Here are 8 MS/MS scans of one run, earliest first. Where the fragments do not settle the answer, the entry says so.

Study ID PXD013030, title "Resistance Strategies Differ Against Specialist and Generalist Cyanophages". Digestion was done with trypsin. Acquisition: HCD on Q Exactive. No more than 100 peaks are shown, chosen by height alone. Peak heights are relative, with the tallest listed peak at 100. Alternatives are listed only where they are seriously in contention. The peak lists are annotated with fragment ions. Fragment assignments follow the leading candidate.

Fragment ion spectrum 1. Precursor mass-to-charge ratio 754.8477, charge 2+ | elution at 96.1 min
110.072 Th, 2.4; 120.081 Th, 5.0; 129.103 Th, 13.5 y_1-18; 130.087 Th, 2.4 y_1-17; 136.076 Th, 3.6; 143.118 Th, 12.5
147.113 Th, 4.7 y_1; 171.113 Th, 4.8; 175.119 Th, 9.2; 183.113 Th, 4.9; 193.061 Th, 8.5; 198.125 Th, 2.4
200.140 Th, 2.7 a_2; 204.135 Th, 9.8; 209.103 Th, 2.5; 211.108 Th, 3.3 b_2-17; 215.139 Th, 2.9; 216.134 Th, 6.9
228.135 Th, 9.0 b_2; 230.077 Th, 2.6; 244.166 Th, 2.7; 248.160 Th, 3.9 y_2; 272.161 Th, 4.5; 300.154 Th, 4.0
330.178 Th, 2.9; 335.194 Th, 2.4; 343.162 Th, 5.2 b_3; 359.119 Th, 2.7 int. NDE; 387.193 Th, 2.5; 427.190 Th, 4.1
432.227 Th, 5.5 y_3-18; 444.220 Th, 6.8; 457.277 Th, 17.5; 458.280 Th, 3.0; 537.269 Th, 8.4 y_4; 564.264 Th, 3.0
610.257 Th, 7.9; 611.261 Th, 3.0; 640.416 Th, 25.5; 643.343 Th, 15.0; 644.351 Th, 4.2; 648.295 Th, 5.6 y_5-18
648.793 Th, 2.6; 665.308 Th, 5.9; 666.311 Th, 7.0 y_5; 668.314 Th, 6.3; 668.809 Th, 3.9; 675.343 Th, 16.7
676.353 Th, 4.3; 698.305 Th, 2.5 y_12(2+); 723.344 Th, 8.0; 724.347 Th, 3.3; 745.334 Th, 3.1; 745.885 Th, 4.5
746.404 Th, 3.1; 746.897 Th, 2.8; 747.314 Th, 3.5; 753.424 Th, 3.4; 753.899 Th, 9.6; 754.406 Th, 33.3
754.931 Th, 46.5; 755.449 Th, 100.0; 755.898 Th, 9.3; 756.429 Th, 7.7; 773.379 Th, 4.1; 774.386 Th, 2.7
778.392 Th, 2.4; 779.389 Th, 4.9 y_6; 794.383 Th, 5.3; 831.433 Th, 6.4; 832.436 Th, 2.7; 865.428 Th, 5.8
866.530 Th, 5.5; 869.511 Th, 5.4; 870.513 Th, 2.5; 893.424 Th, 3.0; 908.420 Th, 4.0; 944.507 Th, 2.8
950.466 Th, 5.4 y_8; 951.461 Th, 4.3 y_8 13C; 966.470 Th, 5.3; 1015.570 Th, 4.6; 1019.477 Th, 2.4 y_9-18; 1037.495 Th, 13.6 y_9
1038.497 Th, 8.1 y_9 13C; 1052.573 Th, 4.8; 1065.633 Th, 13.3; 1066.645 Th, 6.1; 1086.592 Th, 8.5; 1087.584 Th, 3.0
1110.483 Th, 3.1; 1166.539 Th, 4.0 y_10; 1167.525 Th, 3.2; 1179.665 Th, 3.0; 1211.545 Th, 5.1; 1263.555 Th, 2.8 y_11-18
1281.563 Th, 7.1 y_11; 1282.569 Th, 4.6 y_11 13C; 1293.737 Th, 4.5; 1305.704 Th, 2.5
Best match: LNDESGNLESW[Oxidation]TK (75%)

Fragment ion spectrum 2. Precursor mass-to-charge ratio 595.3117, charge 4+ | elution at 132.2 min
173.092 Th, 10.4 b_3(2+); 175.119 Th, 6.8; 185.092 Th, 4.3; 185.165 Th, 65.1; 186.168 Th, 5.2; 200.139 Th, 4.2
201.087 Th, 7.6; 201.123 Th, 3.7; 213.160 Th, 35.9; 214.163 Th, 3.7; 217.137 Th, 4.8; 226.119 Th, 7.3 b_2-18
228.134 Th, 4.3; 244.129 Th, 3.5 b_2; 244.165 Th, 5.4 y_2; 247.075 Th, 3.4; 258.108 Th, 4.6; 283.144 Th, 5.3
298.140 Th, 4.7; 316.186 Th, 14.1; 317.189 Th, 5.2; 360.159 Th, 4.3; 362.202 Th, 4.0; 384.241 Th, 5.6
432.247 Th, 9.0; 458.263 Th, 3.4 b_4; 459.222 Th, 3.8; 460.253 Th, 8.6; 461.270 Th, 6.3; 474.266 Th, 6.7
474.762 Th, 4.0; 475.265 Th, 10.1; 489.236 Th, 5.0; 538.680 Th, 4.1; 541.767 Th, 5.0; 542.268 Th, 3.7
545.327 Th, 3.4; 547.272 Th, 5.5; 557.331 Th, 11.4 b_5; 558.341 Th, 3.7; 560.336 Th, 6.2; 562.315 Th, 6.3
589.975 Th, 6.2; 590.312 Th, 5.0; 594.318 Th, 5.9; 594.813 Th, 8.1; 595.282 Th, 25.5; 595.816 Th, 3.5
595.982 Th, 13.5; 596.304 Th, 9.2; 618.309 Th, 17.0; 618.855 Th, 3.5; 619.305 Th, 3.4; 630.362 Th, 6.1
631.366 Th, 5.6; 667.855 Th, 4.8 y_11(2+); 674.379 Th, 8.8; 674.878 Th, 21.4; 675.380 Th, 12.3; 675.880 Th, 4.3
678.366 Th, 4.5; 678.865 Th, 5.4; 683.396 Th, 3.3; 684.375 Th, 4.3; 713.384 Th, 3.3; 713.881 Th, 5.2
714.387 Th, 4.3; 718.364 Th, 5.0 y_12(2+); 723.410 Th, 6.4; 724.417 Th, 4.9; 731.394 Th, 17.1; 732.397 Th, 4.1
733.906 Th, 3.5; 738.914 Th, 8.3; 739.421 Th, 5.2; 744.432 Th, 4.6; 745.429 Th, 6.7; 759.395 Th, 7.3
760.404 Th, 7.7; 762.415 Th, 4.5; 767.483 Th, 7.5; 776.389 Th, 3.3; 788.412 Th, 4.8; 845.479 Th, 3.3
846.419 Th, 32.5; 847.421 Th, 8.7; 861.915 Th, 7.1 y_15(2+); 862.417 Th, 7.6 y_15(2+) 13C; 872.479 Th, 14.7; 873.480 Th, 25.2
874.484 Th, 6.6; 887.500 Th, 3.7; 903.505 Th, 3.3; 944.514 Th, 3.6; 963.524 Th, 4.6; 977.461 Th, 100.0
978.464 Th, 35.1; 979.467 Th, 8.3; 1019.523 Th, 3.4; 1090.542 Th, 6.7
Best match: KDTLVVGDDTFTTK[Carbamidomethyl]NLEEAPK (35%)

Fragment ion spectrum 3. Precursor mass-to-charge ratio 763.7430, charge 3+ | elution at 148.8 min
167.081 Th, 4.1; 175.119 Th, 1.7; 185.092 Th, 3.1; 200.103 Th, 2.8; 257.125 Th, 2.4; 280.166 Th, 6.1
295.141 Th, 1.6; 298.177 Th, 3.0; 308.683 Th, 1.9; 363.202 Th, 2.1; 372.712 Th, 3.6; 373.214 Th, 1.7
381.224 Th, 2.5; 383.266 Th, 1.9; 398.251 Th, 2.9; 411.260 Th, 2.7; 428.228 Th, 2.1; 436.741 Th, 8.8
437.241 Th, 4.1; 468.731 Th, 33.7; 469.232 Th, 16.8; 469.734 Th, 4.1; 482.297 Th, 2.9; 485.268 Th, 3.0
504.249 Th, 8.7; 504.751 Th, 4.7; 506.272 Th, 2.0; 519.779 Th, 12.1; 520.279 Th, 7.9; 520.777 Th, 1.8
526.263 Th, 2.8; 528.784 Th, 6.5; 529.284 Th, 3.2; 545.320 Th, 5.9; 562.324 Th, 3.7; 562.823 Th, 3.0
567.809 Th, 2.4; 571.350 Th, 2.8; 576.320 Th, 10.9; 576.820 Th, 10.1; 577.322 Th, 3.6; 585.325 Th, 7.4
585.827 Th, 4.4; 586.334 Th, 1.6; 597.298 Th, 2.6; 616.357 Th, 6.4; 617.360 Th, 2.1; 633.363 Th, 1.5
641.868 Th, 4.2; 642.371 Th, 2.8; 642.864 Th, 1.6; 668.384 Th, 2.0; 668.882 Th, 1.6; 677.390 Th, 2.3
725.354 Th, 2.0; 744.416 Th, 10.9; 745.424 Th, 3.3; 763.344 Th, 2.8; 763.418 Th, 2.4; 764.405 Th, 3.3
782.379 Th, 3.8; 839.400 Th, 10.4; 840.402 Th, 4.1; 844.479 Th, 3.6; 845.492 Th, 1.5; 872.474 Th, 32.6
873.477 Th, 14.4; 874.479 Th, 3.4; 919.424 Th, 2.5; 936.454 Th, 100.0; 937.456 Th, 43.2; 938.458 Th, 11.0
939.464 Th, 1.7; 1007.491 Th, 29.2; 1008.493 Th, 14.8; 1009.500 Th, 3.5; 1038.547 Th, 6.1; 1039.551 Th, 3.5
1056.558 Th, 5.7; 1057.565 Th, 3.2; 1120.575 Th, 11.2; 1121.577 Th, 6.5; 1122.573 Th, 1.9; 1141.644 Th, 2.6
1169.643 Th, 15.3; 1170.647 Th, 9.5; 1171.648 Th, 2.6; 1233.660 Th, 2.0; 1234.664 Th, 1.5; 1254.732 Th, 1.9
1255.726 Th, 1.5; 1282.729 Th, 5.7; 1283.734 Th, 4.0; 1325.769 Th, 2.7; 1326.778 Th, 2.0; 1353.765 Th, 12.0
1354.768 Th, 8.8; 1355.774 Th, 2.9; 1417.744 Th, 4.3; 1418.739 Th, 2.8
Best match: no peptide assigned

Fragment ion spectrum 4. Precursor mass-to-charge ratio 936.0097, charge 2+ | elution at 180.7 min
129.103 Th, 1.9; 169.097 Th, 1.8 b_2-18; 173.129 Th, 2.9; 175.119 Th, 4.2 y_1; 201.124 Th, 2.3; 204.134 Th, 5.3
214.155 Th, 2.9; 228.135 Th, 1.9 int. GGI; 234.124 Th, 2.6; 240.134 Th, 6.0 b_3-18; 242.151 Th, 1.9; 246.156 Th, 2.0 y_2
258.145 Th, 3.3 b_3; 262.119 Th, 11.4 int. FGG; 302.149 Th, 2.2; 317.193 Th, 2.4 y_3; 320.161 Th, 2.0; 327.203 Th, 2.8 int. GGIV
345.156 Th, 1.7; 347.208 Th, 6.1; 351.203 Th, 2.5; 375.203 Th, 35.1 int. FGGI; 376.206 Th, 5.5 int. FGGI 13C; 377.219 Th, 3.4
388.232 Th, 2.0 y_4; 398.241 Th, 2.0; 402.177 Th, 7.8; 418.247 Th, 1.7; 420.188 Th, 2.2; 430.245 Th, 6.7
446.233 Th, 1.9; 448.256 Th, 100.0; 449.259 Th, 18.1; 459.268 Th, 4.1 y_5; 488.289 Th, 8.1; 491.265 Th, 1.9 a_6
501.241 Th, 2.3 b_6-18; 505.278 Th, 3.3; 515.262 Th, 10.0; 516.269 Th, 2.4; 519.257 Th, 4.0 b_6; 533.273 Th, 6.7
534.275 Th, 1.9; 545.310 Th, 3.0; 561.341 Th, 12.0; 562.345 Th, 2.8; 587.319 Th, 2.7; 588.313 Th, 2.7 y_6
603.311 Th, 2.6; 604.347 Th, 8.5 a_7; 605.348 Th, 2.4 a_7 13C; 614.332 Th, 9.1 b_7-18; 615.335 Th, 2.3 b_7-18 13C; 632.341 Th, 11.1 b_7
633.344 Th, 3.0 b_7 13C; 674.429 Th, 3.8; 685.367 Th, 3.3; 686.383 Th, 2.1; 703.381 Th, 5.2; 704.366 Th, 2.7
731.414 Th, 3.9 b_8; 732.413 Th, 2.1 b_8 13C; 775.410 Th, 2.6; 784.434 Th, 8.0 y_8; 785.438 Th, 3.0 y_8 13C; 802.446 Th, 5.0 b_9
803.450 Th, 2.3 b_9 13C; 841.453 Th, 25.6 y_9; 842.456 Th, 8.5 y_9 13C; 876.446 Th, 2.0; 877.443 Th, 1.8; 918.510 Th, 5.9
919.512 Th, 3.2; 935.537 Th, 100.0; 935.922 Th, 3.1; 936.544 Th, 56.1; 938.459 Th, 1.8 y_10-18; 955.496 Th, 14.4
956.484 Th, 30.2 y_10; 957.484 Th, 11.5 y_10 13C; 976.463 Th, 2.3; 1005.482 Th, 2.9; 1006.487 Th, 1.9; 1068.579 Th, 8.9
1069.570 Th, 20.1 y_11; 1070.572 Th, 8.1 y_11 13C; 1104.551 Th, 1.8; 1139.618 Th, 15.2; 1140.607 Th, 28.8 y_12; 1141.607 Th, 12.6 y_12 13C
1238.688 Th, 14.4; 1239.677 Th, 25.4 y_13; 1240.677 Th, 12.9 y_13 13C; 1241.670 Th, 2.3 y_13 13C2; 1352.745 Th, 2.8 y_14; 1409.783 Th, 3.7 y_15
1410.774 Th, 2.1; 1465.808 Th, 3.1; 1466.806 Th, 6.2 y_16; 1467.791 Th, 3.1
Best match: VSAFGGIVAIN[Deamidated]GPVEAAAAR (95%)
Formula: C83H135N23O26; Matched intensity: 42%; Residues the ladder does not order: V1-A3, P13-V14

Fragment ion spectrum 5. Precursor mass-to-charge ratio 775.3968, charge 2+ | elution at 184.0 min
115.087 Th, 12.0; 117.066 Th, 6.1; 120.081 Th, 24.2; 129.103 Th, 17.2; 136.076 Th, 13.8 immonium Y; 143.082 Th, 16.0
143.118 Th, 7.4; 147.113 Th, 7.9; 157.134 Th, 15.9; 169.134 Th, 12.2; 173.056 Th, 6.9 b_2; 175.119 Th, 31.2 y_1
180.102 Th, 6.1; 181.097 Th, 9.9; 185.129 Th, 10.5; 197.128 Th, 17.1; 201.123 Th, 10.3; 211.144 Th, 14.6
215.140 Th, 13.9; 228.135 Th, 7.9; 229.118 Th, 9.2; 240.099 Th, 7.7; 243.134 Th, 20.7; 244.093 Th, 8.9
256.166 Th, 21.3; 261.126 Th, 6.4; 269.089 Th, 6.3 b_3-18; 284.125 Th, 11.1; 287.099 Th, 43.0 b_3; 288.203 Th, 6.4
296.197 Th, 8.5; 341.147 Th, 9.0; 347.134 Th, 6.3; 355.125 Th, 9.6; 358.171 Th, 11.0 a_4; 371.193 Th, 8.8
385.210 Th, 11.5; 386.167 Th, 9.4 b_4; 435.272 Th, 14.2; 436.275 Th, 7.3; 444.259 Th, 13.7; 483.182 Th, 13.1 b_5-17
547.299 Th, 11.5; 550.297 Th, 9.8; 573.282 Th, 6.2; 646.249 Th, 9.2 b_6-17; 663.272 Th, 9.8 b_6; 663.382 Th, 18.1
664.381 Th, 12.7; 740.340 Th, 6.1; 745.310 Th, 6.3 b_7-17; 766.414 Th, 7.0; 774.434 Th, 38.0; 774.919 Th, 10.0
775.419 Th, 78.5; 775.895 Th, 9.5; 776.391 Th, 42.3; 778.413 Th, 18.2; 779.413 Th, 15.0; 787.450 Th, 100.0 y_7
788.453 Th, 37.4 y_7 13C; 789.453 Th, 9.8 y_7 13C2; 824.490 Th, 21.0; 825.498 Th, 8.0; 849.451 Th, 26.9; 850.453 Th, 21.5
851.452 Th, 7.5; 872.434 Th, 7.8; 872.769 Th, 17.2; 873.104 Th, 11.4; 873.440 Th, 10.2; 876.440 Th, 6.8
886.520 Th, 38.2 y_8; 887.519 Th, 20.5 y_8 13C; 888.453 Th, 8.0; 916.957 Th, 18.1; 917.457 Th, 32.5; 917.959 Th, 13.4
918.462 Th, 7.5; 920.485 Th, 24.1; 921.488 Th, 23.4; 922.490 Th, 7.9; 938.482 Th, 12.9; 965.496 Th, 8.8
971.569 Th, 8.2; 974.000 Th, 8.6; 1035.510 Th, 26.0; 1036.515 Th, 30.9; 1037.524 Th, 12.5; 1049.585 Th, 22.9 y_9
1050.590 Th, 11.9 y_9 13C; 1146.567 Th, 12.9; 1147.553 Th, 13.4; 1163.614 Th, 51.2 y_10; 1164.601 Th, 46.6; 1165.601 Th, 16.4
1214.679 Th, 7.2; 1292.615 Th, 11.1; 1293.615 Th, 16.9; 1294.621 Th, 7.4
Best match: DGNVNYVPLMALSR as its M+1 isotope (99%)
Formula: C67H109N19O21S; Matched intensity: 28%; Residues the ladder does not order: D1-G2, P8-S13

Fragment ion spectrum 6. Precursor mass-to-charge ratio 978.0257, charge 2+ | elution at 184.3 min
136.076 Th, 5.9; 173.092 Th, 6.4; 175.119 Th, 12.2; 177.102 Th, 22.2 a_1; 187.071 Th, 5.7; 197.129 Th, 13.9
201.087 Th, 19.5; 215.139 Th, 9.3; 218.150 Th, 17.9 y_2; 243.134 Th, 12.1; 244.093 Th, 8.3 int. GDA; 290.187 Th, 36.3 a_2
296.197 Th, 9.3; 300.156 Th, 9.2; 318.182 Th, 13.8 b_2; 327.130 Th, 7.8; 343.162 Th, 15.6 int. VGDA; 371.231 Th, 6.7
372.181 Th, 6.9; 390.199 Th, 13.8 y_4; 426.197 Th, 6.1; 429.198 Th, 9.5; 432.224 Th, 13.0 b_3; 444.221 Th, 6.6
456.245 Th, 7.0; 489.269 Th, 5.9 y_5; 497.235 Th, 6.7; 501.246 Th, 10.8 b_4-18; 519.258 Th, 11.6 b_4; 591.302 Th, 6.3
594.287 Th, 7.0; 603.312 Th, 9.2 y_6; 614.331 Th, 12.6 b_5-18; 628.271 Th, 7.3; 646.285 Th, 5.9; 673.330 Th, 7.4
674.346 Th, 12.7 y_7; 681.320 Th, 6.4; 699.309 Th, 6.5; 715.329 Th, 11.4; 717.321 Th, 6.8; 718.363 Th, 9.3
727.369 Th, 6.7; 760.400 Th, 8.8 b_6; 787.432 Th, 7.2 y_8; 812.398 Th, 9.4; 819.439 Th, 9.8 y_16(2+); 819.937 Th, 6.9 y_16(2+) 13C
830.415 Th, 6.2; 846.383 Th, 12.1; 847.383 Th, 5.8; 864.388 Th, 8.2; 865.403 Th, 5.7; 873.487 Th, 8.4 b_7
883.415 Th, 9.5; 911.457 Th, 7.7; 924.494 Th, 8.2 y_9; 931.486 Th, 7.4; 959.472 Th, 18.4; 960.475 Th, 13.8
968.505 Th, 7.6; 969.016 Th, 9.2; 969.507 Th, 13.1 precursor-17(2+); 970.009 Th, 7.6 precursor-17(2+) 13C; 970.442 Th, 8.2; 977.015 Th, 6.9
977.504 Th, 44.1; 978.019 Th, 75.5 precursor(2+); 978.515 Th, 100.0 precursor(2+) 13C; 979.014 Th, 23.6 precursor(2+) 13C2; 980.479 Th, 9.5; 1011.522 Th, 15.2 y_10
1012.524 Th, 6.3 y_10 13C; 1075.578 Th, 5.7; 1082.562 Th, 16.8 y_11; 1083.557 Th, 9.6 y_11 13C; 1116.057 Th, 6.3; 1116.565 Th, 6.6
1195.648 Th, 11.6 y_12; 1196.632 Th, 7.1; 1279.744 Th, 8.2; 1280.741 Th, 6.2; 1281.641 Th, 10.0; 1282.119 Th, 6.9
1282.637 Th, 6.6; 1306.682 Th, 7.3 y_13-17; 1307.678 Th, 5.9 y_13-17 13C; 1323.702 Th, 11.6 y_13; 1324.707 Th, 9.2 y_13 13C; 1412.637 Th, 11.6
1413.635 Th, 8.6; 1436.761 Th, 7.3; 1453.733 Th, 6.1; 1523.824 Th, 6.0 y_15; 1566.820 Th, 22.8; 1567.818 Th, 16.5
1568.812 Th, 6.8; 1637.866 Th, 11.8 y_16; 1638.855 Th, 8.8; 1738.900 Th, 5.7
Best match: [Carbamidomethyl]-FINSLQLASHLANVGDAK (75%)

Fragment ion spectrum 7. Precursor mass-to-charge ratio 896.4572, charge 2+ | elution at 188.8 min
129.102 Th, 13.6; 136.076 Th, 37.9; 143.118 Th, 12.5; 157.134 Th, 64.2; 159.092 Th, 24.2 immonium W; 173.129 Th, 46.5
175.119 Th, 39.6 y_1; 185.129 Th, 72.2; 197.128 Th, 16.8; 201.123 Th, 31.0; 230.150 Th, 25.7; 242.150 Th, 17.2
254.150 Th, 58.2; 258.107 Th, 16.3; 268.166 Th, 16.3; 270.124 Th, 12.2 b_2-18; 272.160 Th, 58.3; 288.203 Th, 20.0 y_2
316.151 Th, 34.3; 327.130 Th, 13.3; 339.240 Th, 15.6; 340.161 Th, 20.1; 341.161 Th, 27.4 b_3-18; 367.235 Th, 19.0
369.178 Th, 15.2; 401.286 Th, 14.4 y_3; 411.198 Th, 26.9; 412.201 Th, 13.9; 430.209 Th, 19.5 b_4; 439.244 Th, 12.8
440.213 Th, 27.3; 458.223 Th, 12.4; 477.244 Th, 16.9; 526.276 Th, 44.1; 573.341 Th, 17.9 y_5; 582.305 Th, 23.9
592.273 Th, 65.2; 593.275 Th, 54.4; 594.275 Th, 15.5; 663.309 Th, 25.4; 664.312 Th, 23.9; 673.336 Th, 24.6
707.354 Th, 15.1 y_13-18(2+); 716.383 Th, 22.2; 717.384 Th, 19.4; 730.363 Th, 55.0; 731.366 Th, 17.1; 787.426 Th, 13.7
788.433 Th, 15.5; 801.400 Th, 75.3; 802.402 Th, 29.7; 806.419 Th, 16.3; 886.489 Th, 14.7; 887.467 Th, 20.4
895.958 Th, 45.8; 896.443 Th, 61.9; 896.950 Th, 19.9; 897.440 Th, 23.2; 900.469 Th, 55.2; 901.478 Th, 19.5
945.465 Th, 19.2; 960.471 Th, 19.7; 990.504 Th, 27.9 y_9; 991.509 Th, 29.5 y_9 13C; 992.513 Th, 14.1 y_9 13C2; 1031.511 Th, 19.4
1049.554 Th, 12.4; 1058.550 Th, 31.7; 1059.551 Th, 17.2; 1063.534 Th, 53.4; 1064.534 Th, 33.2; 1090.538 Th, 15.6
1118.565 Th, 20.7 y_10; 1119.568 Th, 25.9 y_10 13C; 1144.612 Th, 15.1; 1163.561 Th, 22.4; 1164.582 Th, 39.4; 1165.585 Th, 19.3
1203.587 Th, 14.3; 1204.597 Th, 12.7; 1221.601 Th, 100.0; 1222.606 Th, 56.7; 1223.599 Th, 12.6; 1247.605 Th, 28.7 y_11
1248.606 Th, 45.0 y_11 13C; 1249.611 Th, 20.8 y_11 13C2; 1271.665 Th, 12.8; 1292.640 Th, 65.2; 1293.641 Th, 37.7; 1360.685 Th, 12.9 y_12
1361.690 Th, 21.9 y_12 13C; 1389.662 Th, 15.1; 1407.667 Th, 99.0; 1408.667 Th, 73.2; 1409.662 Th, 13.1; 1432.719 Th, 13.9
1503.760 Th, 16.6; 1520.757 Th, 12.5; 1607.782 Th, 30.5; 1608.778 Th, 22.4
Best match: WTAAIEQGC[Carbamidomethyl]SIGDLLR as its M+2 isotope (90%)
Formula: C77H124N22O25S; Matched intensity: 15%; Residues the ladder does not order: W1-A4, G8-I11, G12-D13

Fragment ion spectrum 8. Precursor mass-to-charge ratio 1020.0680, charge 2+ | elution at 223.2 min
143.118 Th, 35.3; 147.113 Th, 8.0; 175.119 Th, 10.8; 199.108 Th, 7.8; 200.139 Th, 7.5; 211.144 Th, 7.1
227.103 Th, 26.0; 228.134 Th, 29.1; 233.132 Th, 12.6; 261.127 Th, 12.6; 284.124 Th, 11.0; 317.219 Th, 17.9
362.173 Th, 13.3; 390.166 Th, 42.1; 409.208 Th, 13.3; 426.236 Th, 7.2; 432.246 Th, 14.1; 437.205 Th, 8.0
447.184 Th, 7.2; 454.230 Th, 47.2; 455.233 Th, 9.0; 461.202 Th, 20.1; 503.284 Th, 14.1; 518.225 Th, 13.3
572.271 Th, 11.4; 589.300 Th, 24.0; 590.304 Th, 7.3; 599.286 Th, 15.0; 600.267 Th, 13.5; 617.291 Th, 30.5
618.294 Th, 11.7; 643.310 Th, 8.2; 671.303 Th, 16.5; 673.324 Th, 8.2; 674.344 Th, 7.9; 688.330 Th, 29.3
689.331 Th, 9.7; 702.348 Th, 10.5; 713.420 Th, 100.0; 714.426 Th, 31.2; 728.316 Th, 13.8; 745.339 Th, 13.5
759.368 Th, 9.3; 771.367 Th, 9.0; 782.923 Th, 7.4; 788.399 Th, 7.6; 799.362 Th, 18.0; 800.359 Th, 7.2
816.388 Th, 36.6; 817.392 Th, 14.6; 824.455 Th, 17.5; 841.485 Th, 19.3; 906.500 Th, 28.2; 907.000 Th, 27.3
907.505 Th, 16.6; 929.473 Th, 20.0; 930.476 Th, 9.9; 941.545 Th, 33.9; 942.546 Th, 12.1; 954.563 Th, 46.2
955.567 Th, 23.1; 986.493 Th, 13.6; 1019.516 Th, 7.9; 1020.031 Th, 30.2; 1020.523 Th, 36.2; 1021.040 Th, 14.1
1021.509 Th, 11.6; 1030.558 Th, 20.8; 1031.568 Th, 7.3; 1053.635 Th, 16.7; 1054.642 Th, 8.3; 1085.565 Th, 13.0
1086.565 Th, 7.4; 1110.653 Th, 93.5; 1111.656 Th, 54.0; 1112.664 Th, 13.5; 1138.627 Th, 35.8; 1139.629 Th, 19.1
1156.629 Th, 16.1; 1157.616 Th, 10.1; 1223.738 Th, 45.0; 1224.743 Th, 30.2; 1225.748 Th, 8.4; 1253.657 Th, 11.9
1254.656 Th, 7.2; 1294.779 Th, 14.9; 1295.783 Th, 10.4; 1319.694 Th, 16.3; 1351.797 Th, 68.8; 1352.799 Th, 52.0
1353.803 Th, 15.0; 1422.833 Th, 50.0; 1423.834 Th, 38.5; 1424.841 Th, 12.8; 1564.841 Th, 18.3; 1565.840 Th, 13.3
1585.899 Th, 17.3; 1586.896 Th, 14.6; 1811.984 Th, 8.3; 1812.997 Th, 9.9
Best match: unknown